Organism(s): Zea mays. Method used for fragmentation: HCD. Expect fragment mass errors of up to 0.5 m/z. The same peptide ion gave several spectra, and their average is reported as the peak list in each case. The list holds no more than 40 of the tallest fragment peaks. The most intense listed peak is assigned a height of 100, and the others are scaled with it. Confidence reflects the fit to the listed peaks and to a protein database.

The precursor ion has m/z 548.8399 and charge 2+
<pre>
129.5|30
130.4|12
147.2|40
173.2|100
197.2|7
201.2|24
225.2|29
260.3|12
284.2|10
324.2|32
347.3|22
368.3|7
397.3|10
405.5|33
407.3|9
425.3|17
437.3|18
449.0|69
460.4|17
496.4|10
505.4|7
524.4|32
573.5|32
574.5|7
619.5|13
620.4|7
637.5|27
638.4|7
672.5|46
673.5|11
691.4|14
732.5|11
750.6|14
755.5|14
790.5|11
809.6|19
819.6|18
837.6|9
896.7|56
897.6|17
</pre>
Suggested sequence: SISHVIISLK
P(correct): 0.99
Not ruled out: none
Calculated monoisotopic mass: 1095.6652 Da; Backbone bonds with an ion: 9 of 9
Ion assignments:
y1 +K: 147.2
y3 +SL: 347.3
y4 +I: 460.4
y5 +I: 573.5
y6 +V: 672.5
y7 +H: 809.6
y7(2+): 405.5
y8 +S: 896.7
y8(2+): 449.0
y9(2+) +I: 505.4
b2 +SI: 201.2
b4 +SH: 425.3
b5 +V: 524.4
b6 +I: 637.5
b7 +I: 750.6
b8 +S: 837.6
b4-H2O: 407.3
b6-H2O: 619.5
b7-H2O: 732.5
b8-H2O: 819.6
a2: 173.2
a4: 397.3
y2 or a3: 260.3
a5 or y9-H2O(2+): 496.4
y5 13C: 574.5
b6 13C: 638.4
y6 13C: 673.5
y8 13C: 897.6